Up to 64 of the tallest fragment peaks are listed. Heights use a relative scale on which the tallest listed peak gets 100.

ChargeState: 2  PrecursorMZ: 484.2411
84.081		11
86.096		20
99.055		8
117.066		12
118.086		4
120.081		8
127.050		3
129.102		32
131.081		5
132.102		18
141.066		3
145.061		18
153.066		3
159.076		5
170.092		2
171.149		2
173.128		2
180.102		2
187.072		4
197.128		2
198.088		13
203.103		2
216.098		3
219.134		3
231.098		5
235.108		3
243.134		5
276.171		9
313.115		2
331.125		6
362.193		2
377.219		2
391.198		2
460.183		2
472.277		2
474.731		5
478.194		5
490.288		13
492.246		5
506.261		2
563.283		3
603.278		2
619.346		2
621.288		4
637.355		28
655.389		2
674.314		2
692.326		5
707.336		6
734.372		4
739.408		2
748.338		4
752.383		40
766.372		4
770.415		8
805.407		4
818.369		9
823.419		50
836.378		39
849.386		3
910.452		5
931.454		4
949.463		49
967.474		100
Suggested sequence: GSADFKTEL (confidence 99%)
Elemental formula: C42H66N10O16
Mass error: +1.9 ppm
Explained intensity: 75%
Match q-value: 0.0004
Source protein: Eukaryotic peptide chain release factor subunit 1 (ETF1, P62495)
Location: 228-236
Taxon: Homo sapiens
Assignments:
mz,ion
132.102,y1
362.193,y3
490.288,y4
637.355,y5
752.383,y6
823.419,y7
910.452,y8
145.061,b2
216.098,b3
331.125,b4
478.194,b5
707.336,b7
836.378,b8
243.134,y2-18
472.277,y4-18
619.346,y5-18
734.372,y6-18
805.407,y7-18
127.050,b2-18
198.088,b3-18
313.115,b4-18
460.183,b5-18
818.369,b8-18
117.066,a2
967.474,prec
131.081,internal SA-28
141.066,internal SA-18
159.076,internal SA
187.072,internal AD
203.103,internal TE-28
231.098,internal TE
276.171,internal FK
377.219,internal FKT
391.198,internal DFK
492.246,internal DFKT
506.261,internal FKTE
84.081,immonium K-17
86.096,immonium L/I
120.081,immonium F

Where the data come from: The sample under study is from Homo sapiens. Recorded for this sample: run type: fraction series; strain: SK-N-MC expressing HLA-A*02:01; material: cells; health: Ewing sarcoma; treatment: untreated; extract: HLA class I peptides (bb7.2 immunoprecipitation); fraction: 6. These peptides were analyzed without prior protease digestion. MS/MS acquired on Orbitrap Fusion.